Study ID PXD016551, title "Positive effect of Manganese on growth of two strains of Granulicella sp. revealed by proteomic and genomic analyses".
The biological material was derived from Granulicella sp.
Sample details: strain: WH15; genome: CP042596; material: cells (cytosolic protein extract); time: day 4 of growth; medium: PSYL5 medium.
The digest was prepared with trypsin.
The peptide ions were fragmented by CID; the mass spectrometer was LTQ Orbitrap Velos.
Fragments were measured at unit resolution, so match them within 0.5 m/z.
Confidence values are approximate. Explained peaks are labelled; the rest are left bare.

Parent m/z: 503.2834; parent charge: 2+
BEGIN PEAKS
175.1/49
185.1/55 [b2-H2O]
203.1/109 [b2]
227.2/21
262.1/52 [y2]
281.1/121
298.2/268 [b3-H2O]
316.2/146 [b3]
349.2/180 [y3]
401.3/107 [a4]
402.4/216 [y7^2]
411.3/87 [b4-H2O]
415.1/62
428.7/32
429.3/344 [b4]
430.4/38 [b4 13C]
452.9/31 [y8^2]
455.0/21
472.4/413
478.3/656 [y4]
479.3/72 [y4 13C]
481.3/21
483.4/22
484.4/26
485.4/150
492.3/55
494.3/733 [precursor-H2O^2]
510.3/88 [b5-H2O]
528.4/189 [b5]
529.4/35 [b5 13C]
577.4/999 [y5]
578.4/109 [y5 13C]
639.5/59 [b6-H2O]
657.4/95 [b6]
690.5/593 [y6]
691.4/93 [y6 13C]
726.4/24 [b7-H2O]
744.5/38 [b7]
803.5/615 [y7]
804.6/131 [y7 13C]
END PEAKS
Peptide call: TTLLVESSR
Reliability: 99%
Elemental formula: C42H76N12O16
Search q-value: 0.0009
Residues the ladder does not order: S8-R9